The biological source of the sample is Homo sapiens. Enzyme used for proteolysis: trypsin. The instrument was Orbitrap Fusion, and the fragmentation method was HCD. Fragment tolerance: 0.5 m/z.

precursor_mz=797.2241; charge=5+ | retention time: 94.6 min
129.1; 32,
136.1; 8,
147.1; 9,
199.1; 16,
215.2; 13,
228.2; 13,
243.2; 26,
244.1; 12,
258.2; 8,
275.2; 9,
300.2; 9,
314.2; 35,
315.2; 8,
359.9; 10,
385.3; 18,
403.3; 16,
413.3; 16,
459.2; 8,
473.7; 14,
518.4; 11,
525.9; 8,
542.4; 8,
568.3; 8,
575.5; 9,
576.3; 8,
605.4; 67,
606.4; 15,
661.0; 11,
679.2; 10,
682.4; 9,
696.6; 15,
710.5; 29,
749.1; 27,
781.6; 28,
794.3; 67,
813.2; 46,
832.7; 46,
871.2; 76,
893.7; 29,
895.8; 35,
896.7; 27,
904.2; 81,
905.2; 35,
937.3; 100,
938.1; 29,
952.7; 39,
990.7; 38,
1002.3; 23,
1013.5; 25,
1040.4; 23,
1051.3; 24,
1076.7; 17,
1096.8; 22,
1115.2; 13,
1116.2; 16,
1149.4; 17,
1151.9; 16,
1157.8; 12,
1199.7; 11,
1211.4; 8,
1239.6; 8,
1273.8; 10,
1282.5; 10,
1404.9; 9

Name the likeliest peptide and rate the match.
LEAVVKDLIDEGHAATQLVNQLHDVVVENNLSDKQK [99%]

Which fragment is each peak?
129.1 is y1-H2O | 147.1 is y1 | 215.2 is a2 | 243.2 is b2 | 258.2 is y2-NH3 | 275.2 is y2 | 314.2 is b3 | 359.9 is y6^2 | 385.3 is y3-H2O or a4 | 403.3 is y3 | 413.3 is b4 | 518.4 is y4 | 605.4 is y5 | 606.4 is y5 isotope | 710.5 is b13^2 | 749.1 is b21^3 | 781.6 is b15^2 | 813.2 is y14^2 | 832.7 is b23^3 or y7 | 871.2 is b24^3 | 895.8 is b17^2 | 904.2 is b25^3 | 937.3 is b26^3 | 952.7 is b18^2 | 990.7 is y17^2 | 1002.3 is b19^2 | 1040.4 is y18^2 | 1051.3 is b29^3 | 1076.7 is y29^3 | 1096.8 is y19^2 or b10 | 1157.8 is y31^3 | 1211.4 is y21^2 | 1282.5 is y23^2 | 1404.9 is b26^2

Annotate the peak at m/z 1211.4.
You are looking at y21^2 at m/z 1211.4, which corresponds to the last 21 residues (TQLVNQLHDVVVENNLSDKQK), charge 2+.

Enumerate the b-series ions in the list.
b2, b3, b4, b13, b15, b17, b18, b19, b21, b24, b25, b26 and b29.

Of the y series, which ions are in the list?
y1, y2, y3, y4, y5, y6, y14, y17, y18, y21, y23, y29 and y31.

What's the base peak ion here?
m/z 937.3 is b26^3: the first 26 residues (LEAVVKDLIDEGHAATQLVNQLHDVV), charge 3+.